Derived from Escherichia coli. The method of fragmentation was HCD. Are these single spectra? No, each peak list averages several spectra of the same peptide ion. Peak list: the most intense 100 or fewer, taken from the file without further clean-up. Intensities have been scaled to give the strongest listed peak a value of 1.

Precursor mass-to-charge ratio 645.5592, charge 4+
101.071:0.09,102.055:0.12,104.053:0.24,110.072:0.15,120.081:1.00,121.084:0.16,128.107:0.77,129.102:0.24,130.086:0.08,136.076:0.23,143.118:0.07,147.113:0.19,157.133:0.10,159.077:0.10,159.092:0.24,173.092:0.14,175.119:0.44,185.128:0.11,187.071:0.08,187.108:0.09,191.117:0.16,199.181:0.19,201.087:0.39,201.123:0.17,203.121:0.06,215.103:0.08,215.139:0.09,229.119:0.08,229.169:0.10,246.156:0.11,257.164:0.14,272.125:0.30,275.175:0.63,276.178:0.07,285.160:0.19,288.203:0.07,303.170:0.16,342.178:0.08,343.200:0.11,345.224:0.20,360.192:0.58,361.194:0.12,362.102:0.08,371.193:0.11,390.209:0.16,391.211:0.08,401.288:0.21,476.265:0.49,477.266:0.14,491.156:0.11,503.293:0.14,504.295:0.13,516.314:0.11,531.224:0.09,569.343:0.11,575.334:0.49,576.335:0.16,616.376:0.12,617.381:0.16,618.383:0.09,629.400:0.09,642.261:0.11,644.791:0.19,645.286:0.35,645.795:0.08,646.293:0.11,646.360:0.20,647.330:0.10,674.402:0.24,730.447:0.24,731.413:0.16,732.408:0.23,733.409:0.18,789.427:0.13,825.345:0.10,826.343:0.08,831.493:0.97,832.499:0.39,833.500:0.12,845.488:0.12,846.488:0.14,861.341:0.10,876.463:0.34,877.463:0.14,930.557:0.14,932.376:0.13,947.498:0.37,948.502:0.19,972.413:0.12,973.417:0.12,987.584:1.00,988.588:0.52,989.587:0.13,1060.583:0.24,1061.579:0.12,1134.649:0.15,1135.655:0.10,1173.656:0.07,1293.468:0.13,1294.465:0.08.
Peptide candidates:
1) AEAVC(+57.02)SQDAMDDIILASDVVMVAR, probability 0.99
Calculated monoisotopic mass: 2578.2077 Da
Share of listed intensity explained: 30%
Backbone bonds with an ion: 18 of 23
Peak assignments: 175.119 y1, 246.156 y2, 345.224 y3, 476.265 y4, 575.334 y5, 674.402 y6, 789.427 y7, 876.463 y8, 947.498 y9, 1060.583 y10, 1173.656 y11, 201.087 b2, 272.125 b3, 371.193 b4, 531.224 b5, 861.341 b8, 932.376 b9, 1293.468 b12, 173.092 a2, 343.200 a4, 362.102 int. MDD, 491.156 int. C(+57.02)SQD, 101.071 Q immonium, 102.055 E immonium, 104.053 M immonium, 477.266 y4 isotope, 576.335 y5 isotope, 877.463 y8 isotope, 948.502 y9 isotope, 1061.579 y10 isotope, 1294.465 b12 isotope